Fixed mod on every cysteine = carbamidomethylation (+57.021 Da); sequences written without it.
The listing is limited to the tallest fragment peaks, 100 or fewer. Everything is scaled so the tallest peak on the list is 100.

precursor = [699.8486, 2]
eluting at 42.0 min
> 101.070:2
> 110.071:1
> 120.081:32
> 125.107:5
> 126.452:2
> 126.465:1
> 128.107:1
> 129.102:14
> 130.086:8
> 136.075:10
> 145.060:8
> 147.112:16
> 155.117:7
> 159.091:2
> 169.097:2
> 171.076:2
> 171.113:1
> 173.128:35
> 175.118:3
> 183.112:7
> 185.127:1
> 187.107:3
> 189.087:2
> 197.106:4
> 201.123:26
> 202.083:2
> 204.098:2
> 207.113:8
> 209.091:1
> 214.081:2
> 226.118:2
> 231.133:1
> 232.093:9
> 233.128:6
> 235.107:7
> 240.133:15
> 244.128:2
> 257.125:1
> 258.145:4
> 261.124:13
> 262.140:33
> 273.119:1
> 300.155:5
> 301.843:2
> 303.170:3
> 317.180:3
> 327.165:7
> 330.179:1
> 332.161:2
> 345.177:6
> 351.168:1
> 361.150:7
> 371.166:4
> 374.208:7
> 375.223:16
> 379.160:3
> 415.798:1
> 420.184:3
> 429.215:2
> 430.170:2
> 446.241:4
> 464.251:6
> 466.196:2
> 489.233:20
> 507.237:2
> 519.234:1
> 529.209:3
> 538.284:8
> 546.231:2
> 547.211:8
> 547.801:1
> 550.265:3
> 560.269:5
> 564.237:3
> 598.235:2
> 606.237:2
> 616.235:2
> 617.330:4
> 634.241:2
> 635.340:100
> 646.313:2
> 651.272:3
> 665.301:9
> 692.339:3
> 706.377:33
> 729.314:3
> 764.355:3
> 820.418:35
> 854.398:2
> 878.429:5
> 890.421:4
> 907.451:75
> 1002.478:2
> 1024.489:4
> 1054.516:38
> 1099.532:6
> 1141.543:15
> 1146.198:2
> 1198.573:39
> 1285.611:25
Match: LSGSFSNAPYIDK (0.99)
Molecular formula: C63H95N15O21
Mass error: -0.0 ppm
Source protein: E3 ubiquitin-protein ligase (SMACR_02955, A0A8S8ZUU7)
Location: 2090-2102
Protein's organism: Sordaria macrospora
Residues the ladder does not order: none
Fragment matches: 635.340 (y5), 907.451 (y8), 1198.573 (y11), 1054.516 (y9), 820.418 (y7), 173.128 (a2), 262.140 (y2), 706.377 (y6), 120.081 (immonium F), 201.123 (b2), 1285.611 (y12), 489.233 (int(PYID)), 147.112 (y1), 375.223 (y3), 1141.543 (y10), 240.133 (b3-H2O), 129.102 (y1-H2O), 261.124 (int(PY)), 136.075 (immonium Y), 232.093 (int(SGS)), 130.086 (y1-NH3), 207.113 (int(SF-CO)), 145.060 (int(SG)), 538.284 (y4), 374.208 (int(PYI)), 183.112 (b2-H2O), 327.165 (b4-H2O), 235.107 (int(SF)), 345.177 (b4), 233.128 (int(PY-CO)), 258.145 (b3), 890.421 (y8-NH3), 617.330 (y5-H2O), 379.160 (int(SGSF)), 420.184 (int(FSNA)), 317.180 (a4), 764.355 (b8), 214.081 (int(SGS-H2O)), 332.161 (int(APY)), 244.128 (y2-H2O), 169.097 (int(AP)), 202.083 (int(SN)), 273.119 (int(SNA))

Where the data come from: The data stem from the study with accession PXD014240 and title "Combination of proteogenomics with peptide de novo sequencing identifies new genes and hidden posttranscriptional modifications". The origin of the sample is Sordaria macrospora. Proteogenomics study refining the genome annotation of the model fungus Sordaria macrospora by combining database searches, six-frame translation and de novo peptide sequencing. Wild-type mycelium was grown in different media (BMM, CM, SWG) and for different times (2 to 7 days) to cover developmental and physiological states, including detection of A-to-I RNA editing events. The digestion used trypsin.